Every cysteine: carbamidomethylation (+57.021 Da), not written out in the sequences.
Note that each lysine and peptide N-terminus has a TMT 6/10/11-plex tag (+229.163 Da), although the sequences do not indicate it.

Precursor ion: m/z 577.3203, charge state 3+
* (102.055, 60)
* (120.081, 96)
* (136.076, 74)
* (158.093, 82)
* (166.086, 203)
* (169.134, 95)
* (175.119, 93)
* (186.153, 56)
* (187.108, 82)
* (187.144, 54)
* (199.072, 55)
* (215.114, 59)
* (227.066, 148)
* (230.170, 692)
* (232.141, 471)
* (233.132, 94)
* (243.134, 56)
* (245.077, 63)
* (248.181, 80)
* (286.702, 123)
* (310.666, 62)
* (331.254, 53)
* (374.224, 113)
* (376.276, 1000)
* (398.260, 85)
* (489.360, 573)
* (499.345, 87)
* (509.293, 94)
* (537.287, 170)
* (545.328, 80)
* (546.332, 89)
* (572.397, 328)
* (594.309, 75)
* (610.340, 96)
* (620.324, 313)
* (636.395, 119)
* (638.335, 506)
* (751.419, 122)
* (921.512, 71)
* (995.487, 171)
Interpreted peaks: 376.276 [y1 +K]; 489.360 [y2 +I]; 636.395 [y3 +M[Oxidation]]; 374.224 [b2 +GS]; 537.287 [b3 +Y]; 638.335 [b4 +T]; 751.419 [b5 +I]; 995.487 [b7 +ED]; 572.397 [y3-CH4SO]; 620.324 [b4-H2O]; 509.293 [a3]; 610.340 [a4]; 227.066 [int. ED-H2O]; 243.134 [int. IE]; 245.077 [int. ED]; 102.055 [imm(E)]; 136.076 [imm(Y)]; 230.170 [tag ion]
First choice: GSYTIEDVM[Oxidation]IK (almost certain)
Elemental formula: C71[13C]8H130N14[15N]2O24S
Theoretical neutral mass: 1728.9374 Da
Precursor mass error: +1.0 ppm
Explained intensity: 68%
Bond coverage: 8 of 10
Observed mass: 1728.939 Da
Stretches of unproven order: G1-S2, E6-D7

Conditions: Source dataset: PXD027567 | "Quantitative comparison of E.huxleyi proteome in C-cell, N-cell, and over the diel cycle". Organism: Emiliania huxleyi. Digestion protease: trypsin. The fragmentation method was HCD, and the measurements were made on Q Exactive HF.